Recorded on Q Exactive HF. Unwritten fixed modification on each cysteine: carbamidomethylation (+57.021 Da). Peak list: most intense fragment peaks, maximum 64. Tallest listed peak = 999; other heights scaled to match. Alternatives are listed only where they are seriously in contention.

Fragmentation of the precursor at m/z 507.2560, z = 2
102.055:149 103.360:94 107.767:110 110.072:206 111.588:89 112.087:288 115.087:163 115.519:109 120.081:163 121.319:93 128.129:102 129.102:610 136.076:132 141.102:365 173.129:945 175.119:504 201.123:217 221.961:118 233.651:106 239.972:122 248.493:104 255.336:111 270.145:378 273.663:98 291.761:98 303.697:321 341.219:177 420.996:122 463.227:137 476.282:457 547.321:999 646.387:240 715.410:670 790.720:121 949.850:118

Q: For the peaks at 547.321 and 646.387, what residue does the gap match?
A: Gap: 99.066 | Match: valine (V) | Residue mass: 99.068

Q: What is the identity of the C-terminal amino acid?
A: R = arginine.

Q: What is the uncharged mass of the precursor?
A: From (m/z − 1.00728) × 2 we get 1012.497 Da.

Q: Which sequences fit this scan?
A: SLS[Phospho]VATVTR - very strong

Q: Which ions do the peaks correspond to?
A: 112.087: immonium R-17, 173.129: a2, 175.119: y1, 201.123: b2, 270.145: b3-98, 476.282: y4, 547.321: y5, 646.387: y6, 715.410: y7-98